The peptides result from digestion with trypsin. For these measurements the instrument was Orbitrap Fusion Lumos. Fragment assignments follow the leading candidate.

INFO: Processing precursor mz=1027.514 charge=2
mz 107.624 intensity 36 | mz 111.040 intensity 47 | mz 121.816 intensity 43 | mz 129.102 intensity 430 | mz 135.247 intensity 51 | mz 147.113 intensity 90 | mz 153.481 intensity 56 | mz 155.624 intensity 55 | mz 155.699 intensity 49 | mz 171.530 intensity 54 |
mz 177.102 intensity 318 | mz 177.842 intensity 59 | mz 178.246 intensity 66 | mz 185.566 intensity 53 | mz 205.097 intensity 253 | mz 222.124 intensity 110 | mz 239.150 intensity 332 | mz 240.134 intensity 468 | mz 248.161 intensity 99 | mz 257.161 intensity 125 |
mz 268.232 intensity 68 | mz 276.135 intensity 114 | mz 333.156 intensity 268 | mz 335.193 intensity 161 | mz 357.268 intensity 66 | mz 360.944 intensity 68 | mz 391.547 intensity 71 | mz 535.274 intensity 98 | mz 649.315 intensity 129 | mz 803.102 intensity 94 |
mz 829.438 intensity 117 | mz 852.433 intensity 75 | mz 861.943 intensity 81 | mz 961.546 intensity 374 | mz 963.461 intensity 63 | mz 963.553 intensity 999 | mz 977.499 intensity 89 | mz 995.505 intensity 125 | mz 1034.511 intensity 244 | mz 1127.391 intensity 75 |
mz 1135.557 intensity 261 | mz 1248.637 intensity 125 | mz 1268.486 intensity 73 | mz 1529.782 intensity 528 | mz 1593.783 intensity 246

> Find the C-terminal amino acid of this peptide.
Lysine, symbol K.

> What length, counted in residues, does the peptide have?
20 residues long.

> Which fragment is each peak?
m/z 147.113: y1 +K
m/z 248.161: y2 +T
m/z 335.193: y3 +S
m/z 535.274: y5 +AE
m/z 649.315: y6 +N
m/z 977.499: y10
m/z 1034.511: y11 +G
m/z 1135.557: y12 +T
m/z 1248.637: y13 +I
m/z 1593.783: y16 +PM(ox)T
m/z 205.097: b2 +GF
m/z 333.156: b3 +Q
m/z 129.102: y1-H2O
m/z 1529.782: y16-CH4SO
m/z 852.433: y17-H2O++
m/z 177.102: a2

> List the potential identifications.
GFQKPM(ox)TITGGGTLNAESTK
Certainty: highly likely, 95%

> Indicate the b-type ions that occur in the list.
b2 and b3.

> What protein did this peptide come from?
Peptidase (D2S45_08775, A0A425VMX0), residues 310 to 329.